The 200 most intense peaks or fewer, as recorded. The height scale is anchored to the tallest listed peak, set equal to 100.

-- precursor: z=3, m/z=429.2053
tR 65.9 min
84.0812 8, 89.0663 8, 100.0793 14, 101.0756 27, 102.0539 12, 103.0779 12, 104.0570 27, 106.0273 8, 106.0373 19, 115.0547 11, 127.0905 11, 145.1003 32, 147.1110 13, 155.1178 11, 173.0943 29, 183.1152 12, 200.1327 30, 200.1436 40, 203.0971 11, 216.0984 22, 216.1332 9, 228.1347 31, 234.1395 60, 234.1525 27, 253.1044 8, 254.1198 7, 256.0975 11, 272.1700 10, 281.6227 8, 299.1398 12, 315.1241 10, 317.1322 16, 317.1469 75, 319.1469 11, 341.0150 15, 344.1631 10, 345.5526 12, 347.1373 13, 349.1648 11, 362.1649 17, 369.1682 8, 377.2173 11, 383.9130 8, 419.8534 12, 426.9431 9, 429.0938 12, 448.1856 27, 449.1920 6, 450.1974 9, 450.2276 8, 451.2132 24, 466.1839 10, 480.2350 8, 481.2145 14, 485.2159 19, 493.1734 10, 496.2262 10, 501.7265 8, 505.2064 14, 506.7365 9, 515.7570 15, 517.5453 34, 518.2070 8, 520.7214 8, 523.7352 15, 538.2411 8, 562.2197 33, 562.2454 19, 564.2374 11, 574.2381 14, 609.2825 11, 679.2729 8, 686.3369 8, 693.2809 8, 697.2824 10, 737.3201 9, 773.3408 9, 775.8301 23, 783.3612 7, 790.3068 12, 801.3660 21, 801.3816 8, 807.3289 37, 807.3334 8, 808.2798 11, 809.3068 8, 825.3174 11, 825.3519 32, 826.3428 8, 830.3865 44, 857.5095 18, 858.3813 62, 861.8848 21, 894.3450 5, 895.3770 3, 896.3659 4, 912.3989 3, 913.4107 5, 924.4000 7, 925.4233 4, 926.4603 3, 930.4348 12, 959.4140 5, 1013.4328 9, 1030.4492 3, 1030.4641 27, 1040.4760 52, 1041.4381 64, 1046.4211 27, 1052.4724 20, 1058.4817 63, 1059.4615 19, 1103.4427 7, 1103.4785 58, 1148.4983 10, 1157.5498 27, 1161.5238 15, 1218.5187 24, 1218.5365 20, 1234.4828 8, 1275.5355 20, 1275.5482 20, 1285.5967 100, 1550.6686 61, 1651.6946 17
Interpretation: [+57.0215]-AVQEDHVTDSK - 75%
Fragment assignments: 147.1110 y1+; 349.1648 y3+; 450.2276 y4+; 686.3369 y6+; 801.3660 y7+; 930.4348 y8+; 1058.4817 y9+; 1157.5498 y10+; 228.1347 b2+; 737.3201 b6+; 369.1682 b6++; 1052.4724 b9+; 216.1332 y2-H2O+; 783.3612 y7-H2O+; 912.3989 y8-H2O+; 913.4107 y8-NH3+; 1040.4760 y9-H2O+; 1041.4381 y9-NH3+; 200.1436 a2+; 84.0812 imm. K-NH3

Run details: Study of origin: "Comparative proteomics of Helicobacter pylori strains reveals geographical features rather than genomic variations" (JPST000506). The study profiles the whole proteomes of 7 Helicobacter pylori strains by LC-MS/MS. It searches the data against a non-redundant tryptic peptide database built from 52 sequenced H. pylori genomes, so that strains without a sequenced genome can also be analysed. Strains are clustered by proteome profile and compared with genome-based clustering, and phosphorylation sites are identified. The sample: organism: Helicobacter pylori. Peptides were generated by digestion with trypsin.